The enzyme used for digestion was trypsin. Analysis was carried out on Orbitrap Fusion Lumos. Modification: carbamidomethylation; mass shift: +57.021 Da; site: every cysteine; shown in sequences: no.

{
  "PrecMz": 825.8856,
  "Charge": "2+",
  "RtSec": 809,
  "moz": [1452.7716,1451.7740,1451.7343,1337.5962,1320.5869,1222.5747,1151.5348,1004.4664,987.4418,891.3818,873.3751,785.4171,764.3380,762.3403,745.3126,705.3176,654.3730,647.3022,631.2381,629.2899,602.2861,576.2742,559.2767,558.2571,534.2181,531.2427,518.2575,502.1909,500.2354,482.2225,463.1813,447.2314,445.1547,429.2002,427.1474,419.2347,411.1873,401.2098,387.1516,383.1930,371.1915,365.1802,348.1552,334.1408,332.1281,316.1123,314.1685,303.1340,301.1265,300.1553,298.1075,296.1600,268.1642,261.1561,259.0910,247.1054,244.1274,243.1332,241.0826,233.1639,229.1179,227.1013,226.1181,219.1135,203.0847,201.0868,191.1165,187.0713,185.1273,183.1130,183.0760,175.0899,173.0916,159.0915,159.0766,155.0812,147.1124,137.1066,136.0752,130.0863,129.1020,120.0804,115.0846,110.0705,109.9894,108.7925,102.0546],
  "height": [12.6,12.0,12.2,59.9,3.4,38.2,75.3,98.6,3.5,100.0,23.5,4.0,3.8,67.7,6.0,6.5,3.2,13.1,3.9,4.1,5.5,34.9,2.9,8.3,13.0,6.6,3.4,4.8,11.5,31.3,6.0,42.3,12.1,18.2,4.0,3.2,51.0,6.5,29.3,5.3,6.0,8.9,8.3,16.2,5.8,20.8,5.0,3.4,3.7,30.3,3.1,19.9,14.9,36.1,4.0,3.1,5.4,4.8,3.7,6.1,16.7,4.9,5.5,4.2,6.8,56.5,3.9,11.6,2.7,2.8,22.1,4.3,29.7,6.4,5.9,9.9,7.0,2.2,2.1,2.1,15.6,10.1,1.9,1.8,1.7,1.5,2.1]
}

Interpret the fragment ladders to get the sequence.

The precursor has m/z 825.8856 and charge 2+, which gives a neutral mass of 1649.757 Da.

y ladder, read from the C-terminal end, beginning with water plus a proton (19.018):
y1 147.1124: +128.0946 = K
y2 261.1561: +114.0437 = N
y3 447.2314: +186.0753 = W
y4 576.2742: +129.0428 = E
y5 705.3176: +129.0434 = E
y6 762.3403: +57.0227 = G
y7 891.3818: +129.0415 = E
y8 1004.4664: +113.0846 = L/I
y9 1151.5348: +147.0684 = F
y10 1222.5747: +71.0399 = A
y11 1337.5962: +115.0215 = D
What remains between the final y ion and the whole peptide (MH+)? 313.17 = a stretch of undetermined residues

b series, N-terminal end first, starting from the mass of a proton (1.007):
b2 201.0868: +200.0795 = a gap consistent with A + E
b3 314.1685: +113.0817 = L/I
b4 429.2002: +115.0317 = D
b5 500.2354: +71.0352 = A
b6 647.3022: +147.0668 = F

What the steps support is [gap 200.0795]LDAFLEGEEWNK; they leave the rest open. L = Leu or Ile.

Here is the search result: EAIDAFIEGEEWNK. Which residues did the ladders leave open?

200.0795 = EA (calculated 200.080)
Calculated mass 1649.757 Da; observed 1649.757 Da.

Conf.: 0.99
Annotation: 891.38 [y7] | 1004.47 [y8] | 1151.53 [y9] | 762.34 [y6] | 1337.60 [y11] | 201.09 [b2] | 411.19 [b4-H2O] | 447.23 [y3] | 1222.57 [y10] | 261.16 [y2] | 576.27 [y4] | 482.22 [b5-H2O] | 300.16 [internal AID] | 173.09 [a2] | 873.38 [y7-H2O] | 183.08 [b2-H2O] | 316.11 [internal EGE] | 296.16 [b3-H2O] | 429.20 [b4] | 229.12 [internal ID] | 334.14 [internal DAF] | 129.10 [y1-H2O] | 647.30 [b6] | 445.15 [internal EGEE] | 187.07 [internal DA] | 500.24 [b5] | 120.08 [immonium F] | 147.11 [y1] | 705.32 [y5] | 159.09 [immonium W] | 745.31 [y6-NH3] | 371.19 [internal AIDA] | 159.08 [internal DA-CO] | 244.13 [y2-NH3] | 314.17 [b3] | 502.19 [internal GEEW] | 243.13 [internal IE] | 219.11 [internal AF] | 629.29 [b6-H2O] | 259.09 [internal EE] | 191.12 [internal AF-CO] | 301.13 [internal WN] | 241.08 [internal EE-H2O] | 987.44 [y8-NH3] | 185.13 [internal AI] | 102.05 [a1] | 130.09 [y1-NH3]